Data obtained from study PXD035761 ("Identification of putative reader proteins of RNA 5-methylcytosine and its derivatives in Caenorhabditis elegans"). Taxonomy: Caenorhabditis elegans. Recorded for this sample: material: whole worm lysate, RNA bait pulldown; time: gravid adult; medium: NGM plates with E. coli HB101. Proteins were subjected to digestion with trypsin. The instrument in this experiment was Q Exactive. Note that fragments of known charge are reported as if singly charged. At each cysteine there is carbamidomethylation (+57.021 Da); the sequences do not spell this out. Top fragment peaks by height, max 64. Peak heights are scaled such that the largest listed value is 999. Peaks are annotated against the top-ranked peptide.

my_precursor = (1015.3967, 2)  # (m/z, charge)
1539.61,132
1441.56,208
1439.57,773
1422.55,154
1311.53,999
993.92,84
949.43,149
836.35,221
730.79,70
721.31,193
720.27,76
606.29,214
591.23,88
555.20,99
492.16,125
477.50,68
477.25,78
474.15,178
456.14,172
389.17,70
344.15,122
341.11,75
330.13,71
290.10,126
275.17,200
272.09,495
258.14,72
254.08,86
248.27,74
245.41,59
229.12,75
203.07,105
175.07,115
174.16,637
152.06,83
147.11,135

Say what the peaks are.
{"y1+": 147.11, "a2+": 175.07, "b2+": 203.07, "int. VE": 229.12, "y2-NH3+": 258.14, "b3-H2O+": 272.09, "y2+": 275.17, "b3+": 290.10, "int. DVE": 344.15, "int. SSDV": 389.17, "b5-H2O+": 474.15, "y4+": 477.25, "b5+": 492.16, "b6+": 591.23, "y5+": 606.29, "b7+": 720.27, "y6+": 721.31, "y7+": 836.35, "y8+": 949.43, "y12-NH3+": 1422.55, "y12+": 1439.57}

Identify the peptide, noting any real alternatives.
DSSSDVEMDDLDDEAMQK (0.99)

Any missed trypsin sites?
No missed cleavages.

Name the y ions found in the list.
y1, y2, y4, y5, y6, y7, y8 and y12.

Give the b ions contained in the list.
b2, b3, b5, b6 and b7.

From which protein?
DNA polymerase V (CELE_K04C2.2, Q21210), residues 648 to 665.